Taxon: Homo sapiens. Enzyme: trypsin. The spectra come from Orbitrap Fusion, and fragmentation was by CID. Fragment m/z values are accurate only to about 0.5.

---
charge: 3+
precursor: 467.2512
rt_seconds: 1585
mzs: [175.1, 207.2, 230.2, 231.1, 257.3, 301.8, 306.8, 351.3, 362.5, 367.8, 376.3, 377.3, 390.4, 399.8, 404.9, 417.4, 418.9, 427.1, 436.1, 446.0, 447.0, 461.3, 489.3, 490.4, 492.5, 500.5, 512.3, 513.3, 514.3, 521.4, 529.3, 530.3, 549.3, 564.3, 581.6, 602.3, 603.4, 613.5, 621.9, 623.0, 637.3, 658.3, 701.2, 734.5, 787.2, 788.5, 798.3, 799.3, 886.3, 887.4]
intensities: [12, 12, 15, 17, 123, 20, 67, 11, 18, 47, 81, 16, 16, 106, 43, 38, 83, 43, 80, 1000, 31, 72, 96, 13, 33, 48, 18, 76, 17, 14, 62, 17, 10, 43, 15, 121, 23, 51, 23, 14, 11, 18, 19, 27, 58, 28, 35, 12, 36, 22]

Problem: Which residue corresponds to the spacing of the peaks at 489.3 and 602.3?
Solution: The difference is 113.0, which corresponds to leucine or isoleucine (L/I), residue mass 113.1.

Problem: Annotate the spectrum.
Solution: 602.3 b(3), 399.8 y(6)++, 489.3 b(2), 418.9 b(5)++, 613.5 b(8)++, 564.3 y(4), 417.4 y(3), 798.3 y(6), 492.5 b(6)++, 603.4 b(3) isotope, 490.4 b(2) isotope, 799.3 y(6) isotope

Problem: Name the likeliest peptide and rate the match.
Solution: (+229.16)-C(+57.02)VLPHM(+15.99)IER (confidence 99%)

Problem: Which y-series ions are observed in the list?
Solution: y3, y4 and y6.

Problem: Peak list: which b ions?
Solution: b2, b3, b5, b6 and b8.